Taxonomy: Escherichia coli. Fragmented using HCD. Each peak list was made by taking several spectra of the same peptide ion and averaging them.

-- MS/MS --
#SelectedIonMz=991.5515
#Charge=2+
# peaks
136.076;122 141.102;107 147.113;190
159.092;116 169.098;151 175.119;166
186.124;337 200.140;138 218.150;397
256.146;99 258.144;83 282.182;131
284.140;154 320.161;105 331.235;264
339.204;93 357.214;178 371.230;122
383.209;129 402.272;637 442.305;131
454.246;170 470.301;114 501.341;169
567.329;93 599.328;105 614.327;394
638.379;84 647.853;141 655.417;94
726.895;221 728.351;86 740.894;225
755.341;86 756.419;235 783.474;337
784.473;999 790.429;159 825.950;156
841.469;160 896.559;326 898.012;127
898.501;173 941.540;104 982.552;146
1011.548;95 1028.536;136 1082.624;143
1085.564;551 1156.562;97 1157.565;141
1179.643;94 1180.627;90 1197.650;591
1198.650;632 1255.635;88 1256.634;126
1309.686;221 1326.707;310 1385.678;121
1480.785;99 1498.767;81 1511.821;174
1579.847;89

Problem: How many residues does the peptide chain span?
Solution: The peptide is 18 residues long.

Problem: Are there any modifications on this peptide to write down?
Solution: Yes. Present: carboxymethylation on K6.

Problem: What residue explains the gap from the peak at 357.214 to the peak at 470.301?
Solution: The gap amounts to 113.087; the matching residue is leucine or isoleucine (L/I) at residue mass 113.084.

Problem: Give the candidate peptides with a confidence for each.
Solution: VSLGLK(+58.01)QLGEDPWVAIAK (99%)

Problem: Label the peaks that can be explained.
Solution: 147.113: y1 | 159.092: W immonium | 169.098: b2-H2O | 200.140: y2-H2O | 218.150: y2 | 256.146: internal-PW-CO | 258.144: internal-SLG | 282.182: b3-H2O | 284.140: internal-PW | 331.235: y3 | 339.204: b4-H2O | 357.214: b4 | 371.230: internal-SLGL | 383.209: internal-PWV | 402.272: y4 | 442.305: a5 | 454.246: internal-PWVA | 470.301: b5 | 501.341: y5 | 567.329: internal-PWVAI | 898.501: y16++ | 982.552: prec-H2O++ | 1028.536: y9 | 1085.564: y10 | 1180.627: b11-H2O | 1309.686: y12-NH3 | 1326.707: y12

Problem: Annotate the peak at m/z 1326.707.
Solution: m/z 1326.707, ion y12, the last 12 residues (QLGEDPWVAIAK), charge 1+.

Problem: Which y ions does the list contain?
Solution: y1, y2, y3, y4, y5, y9, y10, y12 and y16.